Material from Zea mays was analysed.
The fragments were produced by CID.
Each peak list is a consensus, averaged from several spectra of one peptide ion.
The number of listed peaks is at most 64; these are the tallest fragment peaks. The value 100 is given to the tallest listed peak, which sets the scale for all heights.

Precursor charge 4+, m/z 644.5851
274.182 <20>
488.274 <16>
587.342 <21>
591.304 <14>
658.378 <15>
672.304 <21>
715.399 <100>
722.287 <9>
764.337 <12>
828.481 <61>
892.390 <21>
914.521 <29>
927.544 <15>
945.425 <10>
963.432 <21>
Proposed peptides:
1. ITDEFTGAGAIGQVC[Carbamidomethyl]QVIGAVVDVR, highly likely
Modifications: carbamidomethylation on C15
Calculated monoisotopic mass: 2574.3112 Da
Protein: ATP synthase subunit beta, mitochondrial (ATPB, P19023)
Position in protein: 72-96
Taxon: Zea mays
Stretches of unproven order: I1-G7, A8-G9, I11-Q16, V22-D23, V24-R25
Fragment ions: 274.182: y2 | 488.274: y4 | 587.342: y5 | 658.378: y6 | 715.399: y7 | 828.481: y8 | 927.544: y9 | 764.337: b7 | 892.390: b9 | 963.432: b10 | 945.425: b10-H2O